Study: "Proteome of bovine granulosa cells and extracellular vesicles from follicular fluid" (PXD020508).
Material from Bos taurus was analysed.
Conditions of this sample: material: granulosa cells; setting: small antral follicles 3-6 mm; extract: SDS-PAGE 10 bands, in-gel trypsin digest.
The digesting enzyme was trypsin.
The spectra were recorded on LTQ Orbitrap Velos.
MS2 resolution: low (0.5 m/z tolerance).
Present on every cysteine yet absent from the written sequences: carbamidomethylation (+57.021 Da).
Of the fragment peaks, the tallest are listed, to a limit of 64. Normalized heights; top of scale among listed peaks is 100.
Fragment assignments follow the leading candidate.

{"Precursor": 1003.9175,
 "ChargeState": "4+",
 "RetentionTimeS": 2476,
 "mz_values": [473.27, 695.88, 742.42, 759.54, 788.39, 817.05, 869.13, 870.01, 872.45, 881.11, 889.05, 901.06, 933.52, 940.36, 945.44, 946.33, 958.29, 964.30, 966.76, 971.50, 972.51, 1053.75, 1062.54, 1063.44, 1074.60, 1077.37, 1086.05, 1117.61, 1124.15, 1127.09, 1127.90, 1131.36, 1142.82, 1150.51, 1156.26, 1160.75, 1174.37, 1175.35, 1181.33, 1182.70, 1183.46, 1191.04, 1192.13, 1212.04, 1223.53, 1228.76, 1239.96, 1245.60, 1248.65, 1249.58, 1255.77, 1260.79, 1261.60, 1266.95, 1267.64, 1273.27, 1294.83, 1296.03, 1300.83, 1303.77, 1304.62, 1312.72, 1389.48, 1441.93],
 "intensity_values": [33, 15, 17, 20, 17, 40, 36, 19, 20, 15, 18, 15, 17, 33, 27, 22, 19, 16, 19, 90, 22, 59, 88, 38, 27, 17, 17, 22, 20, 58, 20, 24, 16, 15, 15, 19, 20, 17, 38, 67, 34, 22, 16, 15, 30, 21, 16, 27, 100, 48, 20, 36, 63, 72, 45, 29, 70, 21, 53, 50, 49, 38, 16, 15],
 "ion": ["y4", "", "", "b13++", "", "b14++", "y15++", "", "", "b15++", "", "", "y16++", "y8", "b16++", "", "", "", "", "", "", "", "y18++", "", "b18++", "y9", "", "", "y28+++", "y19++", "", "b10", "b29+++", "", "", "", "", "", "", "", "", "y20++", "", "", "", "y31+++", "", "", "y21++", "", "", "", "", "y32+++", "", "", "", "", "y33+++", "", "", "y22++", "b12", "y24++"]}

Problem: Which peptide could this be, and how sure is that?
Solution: {"ITDGQEKTEEEEQDQEEEEM[+15.9949]TNTPVHSQHDPEDL": 0.98}

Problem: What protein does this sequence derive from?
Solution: Protein canopy homolog 4 (CNPY4, Q3SWX1), residues 206 to 239.

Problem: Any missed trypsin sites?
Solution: The sequence shows 1: after K7.

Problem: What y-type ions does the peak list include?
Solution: y4, y8, y9, y15, y16, y18, y19, y20, y21, y22, y24, y28, y31, y32 and y33.